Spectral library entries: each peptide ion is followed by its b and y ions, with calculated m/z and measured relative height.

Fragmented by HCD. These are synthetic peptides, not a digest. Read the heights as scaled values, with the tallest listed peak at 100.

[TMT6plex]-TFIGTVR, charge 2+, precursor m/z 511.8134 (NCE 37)
{175.1190, 100.0%} <y1+>
{274.1874, 9.0%} <y2+>
{331.2179, 25.0%} <b1+>
{375.2350, 3.0%} <y3+>
{432.2565, 15.0%} <y4+>
{478.2863, 46.0%} <b2+>
{545.3406, 14.0%} <y5+>
{591.3704, 31.0%} <b3+>
{648.3918, 55.0%} <b4+>
{692.4090, 30.0%} <y6+>
{749.4395, 76.0%} <b5+>
{848.5079, 21.0%} <b6+>

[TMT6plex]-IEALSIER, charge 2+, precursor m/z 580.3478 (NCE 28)
{175.1190, 100.0%} <y1+>
{304.1616, 3.0%} <y2+>
{343.2543, 22.0%} <b1+>
{417.2456, 2.0%} <y3+>
{472.2969, 16.0%} <b2+>
{504.2776, 4.0%} <y4+>
{543.3340, 10.0%} <b3+>
{617.3617, 3.0%} <y5+>
{656.4180, 12.0%} <b4+>
{688.3988, 11.0%} <y6+>
{743.4501, 19.0%} <b5+>
{817.4414, 14.0%} <y7+>
{856.5341, 8.0%} <b6+>
{985.5767, 26.0%} <b7+>

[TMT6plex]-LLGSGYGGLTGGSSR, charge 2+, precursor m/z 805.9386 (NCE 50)
{175.1190, 61.0%} <y1+>
{262.1510, 11.0%} <y2+>
{343.2543, 100.0%} <b1+>
{349.1830, 2.0%} <y3+>
{406.2045, 3.0%} <y4+>
{456.3383, 28.0%} <b2+>
{463.2259, 13.0%} <y5+>
{513.3598, 21.0%} <b3+>
{564.2736, 9.0%} <y6+>
{600.3918, 19.0%} <b4+>
{657.4133, 42.0%} <b5+>
{677.3577, 3.0%} <y7+>
{734.3792, 2.0%} <y8+>
{791.4006, 3.0%} <y9+>
{820.4766, 8.0%} <b6+>
{877.4981, 10.0%} <b7+>
{934.5195, 13.0%} <b8+>
{1011.4854, 2.0%} <y11+>
{1268.6229, 1.0%} <y14+>

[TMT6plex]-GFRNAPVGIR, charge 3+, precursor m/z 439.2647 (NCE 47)
{175.1190, 100.0%} <y1+>
{271.1765, 13.0%} <y5++>
{287.1917, 30.0%} <b1+>
{288.2030, 9.0%} <y2+>
{295.6842, 29.0%} <b3++>
{345.2245, 25.0%} <y3+>
{352.7057, 28.0%} <b4++>
{388.2242, 30.0%} <b5++>
{434.2601, 32.0%} <b2+>
{436.7506, 12.0%} <b6++>
{444.2929, 28.0%} <y4+>
{514.7956, 7.0%} <b8++>
{541.3456, 43.0%} <y5+>
{612.3828, 12.0%} <y6+>
{726.4257, 13.0%} <y7+>

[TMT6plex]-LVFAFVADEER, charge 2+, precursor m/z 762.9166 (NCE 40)
{175.1190, 38.0%} <y1+>
{304.1616, 22.0%} <y2+>
{343.2543, 100.0%} <b1+>
{433.2041, 23.0%} <y3+>
{442.3227, 23.0%} <b2+>
{548.2311, 2.0%} <y4+>
{589.3911, 13.0%} <b3+>
{619.2682, 2.0%} <y5+>
{660.4282, 20.0%} <b4+>
{718.3366, 2.0%} <y6+>
{807.4966, 13.0%} <b5+>
{865.4050, 2.0%} <y7+>
{906.5651, 2.0%} <b6+>
{936.4421, 3.0%} <y8+>
{1083.5105, 7.0%} <y9+>
{1092.6292, 2.0%} <b8+>
{1182.5790, 7.0%} <y10+>

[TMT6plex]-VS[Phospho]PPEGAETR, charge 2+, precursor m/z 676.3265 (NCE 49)
{175.1190, 84.0%} <y1+>
{276.1666, 100.0%} <y2+>
{329.2386, 56.0%} <b1+>
{380.1852, 2.0%} <y7++>
{405.2092, 5.0%} <y3+>
{476.2463, 4.0%} <y4+>
{496.2370, 3.0%} <b2+>
{533.2678, 45.0%} <y5+>
{662.3104, 6.0%} <y6+>
{759.3632, 13.0%} <y7+>
{856.4159, 27.0%} <y8+>

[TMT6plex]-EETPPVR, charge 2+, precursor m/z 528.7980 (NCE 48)
{175.1190, 94.0%} <y1+>
{274.1874, 3.0%} <y2+>
{359.2128, 26.0%} <b1+>
{371.2401, 6.0%} <y3+>
{468.2929, 33.0%} <y4+>
{488.2554, 59.0%} <b2+>
{569.3406, 12.0%} <y5+>
{589.3031, 100.0%} <b3+>
{686.3558, 3.0%} <b4+>
{698.3832, 9.0%} <y6+>

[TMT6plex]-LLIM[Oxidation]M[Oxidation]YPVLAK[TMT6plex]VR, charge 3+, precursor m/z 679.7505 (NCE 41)
{175.1190, 47.0%} <y1+>
{274.1874, 8.0%} <y2+>
{343.2543, 78.0%} <b1+>
{351.7448, 5.0%} <y4++>
{408.2869, 7.0%} <y5++>
{456.3383, 100.0%} <b2+>
{457.8211, 2.0%} <y6++>
{506.3474, 75.0%} <y7++>
{569.4224, 91.0%} <b3+>
{587.8791, 21.0%} <y8++>
{631.4453, 8.0%} <y3+>
{702.4824, 21.0%} <y4+>
{716.4578, 23.0%} <b4+>
{815.5665, 26.0%} <y5+>
{863.4932, 3.0%} <b5+>
{914.6348, 10.0%} <y6+>
{1011.6876, 70.0%} <y7+>
{1174.7510, 6.0%} <y8+>

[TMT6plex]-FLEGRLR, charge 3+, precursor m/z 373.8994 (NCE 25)
{175.1190, 9.0%} <y1+>
{251.1664, 100.0%} <y4++>
{288.2030, 5.0%} <y2+>
{372.2298, 3.0%} <y6++>
{377.2386, 16.0%} <b1+>
{416.7476, 9.0%} <b5++>
{473.2896, 3.0%} <b6++>
{490.3227, 16.0%} <b2+>
{501.3256, 1.0%} <y4+>
{619.3653, 30.0%} <b3+>

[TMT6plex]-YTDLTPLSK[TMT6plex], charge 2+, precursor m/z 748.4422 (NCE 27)
{376.2757, 21.0%} <y1+>
{393.2336, 34.0%} <b1+>
{463.3078, 14.0%} <y2+>
{494.2812, 13.0%} <b2+>
{576.3918, 3.0%} <y3+>
{609.3082, 98.0%} <b3+>
{673.4446, 100.0%} <y4+>
{722.3922, 31.0%} <b4+>
{774.4922, 30.0%} <y5+>
{823.4399, 68.0%} <b5+>
{887.5764, 63.0%} <y6+>
{1002.6033, 8.0%} <y7+>
{1033.5768, 8.0%} <b7+>
{1103.6510, 22.0%} <y8+>
{1120.6088, 5.0%} <b8+>

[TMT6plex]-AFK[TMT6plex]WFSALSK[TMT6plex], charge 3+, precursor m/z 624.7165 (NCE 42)
{301.2073, 77.0%} <b1+>
{376.2757, 64.0%} <y1+>
{403.2704, 71.0%} <b3++>
{448.2757, 33.0%} <b2+>
{463.3078, 100.0%} <y2+>
{496.3101, 54.0%} <b4++>
{569.8443, 50.0%} <b5++>
{576.3918, 59.0%} <y3+>
{613.3604, 64.0%} <b6++>
{647.4290, 49.0%} <y4+>
{648.8789, 48.0%} <b7++>
{705.4209, 22.0%} <b8++>
{712.9370, 12.0%} <y8++>
{734.4610, 74.0%} <y5+>
{748.9370, 8.0%} <b9++>
{786.4711, 17.0%} <y9++>
{805.5336, 12.0%} <b3+>
{881.5294, 43.0%} <y6+>
{991.6129, 7.0%} <b4+>
{1067.6086, 25.0%} <y7+>
{1225.7134, 7.0%} <b6+>
{1296.7505, 4.0%} <b7+>

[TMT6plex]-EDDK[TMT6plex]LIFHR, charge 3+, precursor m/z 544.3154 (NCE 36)
{175.1190, 100.0%} <y1+>
{312.1779, 6.0%} <y2+>
{359.2128, 9.0%} <b1+>
{459.2463, 10.0%} <y3+>
{473.7659, 16.0%} <b4++>
{474.2397, 29.0%} <b2+>
{521.8398, 51.0%} <y6++>
{530.3080, 42.0%} <b5++>
{572.3303, 7.0%} <y4+>
{579.3533, 33.0%} <y7++>
{586.8500, 68.0%} <b6++>
{589.2667, 40.0%} <b3+>
{636.8668, 13.0%} <y8++>
{660.3842, 70.0%} <b7++>
{685.4144, 5.0%} <y5+>
{728.9136, 48.0%} <b8++>
{946.5246, 2.0%} <b4+>
{1059.6086, 4.0%} <b5+>
{1172.6927, 4.0%} <b6+>

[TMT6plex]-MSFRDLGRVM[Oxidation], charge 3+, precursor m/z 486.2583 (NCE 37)
{166.0532, 32.4%} <y1+>
{265.1216, 9.9%} <y2+>
{361.2107, 36.6%} <b1+>
{376.2097, 26.8%} <b4++>
{433.7232, 76.1%} <b5++>
{448.2427, 100.0%} <b2+>
{478.2442, 22.5%} <y4+>
{490.2653, 18.3%} <b6++>
{518.7760, 42.3%} <b7++>
{591.3283, 29.6%} <y5+>
{595.3112, 50.7%} <b3+>
{646.3608, 15.5%} <b9++>
{706.3552, 25.3%} <y6+>
{1036.5447, 8.5%} <b7+>

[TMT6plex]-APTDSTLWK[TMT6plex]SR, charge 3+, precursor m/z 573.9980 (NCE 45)
{175.1190, 48.0%} <y1+>
{262.1510, 16.0%} <y2+>
{301.2073, 100.0%} <b1+>
{310.2081, 3.0%} <y3++>
{398.2601, 4.0%} <b2+>
{403.2477, 8.0%} <y4++>
{459.7898, 4.0%} <y5++>
{499.3078, 16.0%} <b3+>
{510.3136, 3.0%} <y6++>
{553.8296, 36.0%} <y7++>
{611.3431, 4.0%} <y8++>
{614.3347, 80.0%} <b4+>
{619.4089, 11.0%} <y3+>
{661.8669, 6.0%} <y9++>
{701.3668, 28.0%} <b5+>
{710.3933, 29.0%} <y10++>
{802.4144, 24.0%} <b6+>
{805.4882, 17.0%} <y4+>
{915.4985, 11.0%} <b7+>
{918.5723, 10.0%} <y5+>
{1019.6199, 6.0%} <y6+>
{1101.5778, 2.0%} <b8+>
{1106.6520, 12.0%} <y7+>
{1221.6790, 10.0%} <y8+>
{1322.7266, 8.0%} <y9+>
{1419.7793, 3.0%} <y10+>